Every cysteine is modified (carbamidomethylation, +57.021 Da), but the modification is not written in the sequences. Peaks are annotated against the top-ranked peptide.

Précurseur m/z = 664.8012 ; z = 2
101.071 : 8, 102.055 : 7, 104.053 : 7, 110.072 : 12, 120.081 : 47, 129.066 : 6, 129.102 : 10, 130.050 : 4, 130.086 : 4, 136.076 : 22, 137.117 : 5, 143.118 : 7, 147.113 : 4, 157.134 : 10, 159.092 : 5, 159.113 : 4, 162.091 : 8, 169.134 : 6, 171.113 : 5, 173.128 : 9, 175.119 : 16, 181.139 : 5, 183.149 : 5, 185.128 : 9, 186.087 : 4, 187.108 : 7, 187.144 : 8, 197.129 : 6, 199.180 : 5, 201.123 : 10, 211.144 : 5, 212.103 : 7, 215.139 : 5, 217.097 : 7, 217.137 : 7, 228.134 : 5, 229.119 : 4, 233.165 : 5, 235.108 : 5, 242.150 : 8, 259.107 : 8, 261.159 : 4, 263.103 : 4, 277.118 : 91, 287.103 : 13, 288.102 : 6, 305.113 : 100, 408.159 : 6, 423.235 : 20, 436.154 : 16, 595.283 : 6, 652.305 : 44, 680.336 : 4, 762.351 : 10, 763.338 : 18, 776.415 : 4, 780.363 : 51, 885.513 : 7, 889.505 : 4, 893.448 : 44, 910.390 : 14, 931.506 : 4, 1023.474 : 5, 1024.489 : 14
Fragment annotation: 101.07 [imm Q], 104.05 [imm M], 120.08 [imm F], 130.05 [a1], 175.12 [y1], 186.09 [int(QG)], 235.11 [int(DF-CO)], 242.15 [int(IQ)], 263.10 [int(DF)], 277.12 [a2], 287.10 [b2-H2O], 305.11 [b2], 408.16 [a3], 423.24 [y3], 436.15 [b3], 595.28 [y5], 652.31 [y6], 762.35 [y7-H2O], 763.34 [y7-NH3], 780.36 [y7], 893.45 [y8], 1024.49 [y9]
Putative peptide: [+42.0106]-DFMIQGGDFTR 0.99
Elemental formula: C58H85N15O19S; Monoisotopic mass: 1327.5867 Da; Source protein: Peptidyl-prolyl cis-trans isomerase B (PPIB, P23284); Position in protein: 99-109; Protein's organism: Homo sapiens; Measured neutral mass: 1327.588 Da

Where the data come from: Biological source: Homo sapiens. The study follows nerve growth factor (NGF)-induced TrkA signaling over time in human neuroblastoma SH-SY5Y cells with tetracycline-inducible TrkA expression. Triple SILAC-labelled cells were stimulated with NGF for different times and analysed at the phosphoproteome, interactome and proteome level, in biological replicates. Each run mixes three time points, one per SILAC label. The sample: strain: SH-SY5Y; material: cells; genotype: tetracycline-inducible TrkA expression, induced; treatment: NGF, unstimulated control (SILAC mix); method: Q Exactive, triple SILAC labelling; extract: whole proteome, fractionated; silac time points: 0, 24, 48 h; fraction: F10. Digest: trypsin. Fragmentation was done with HCD.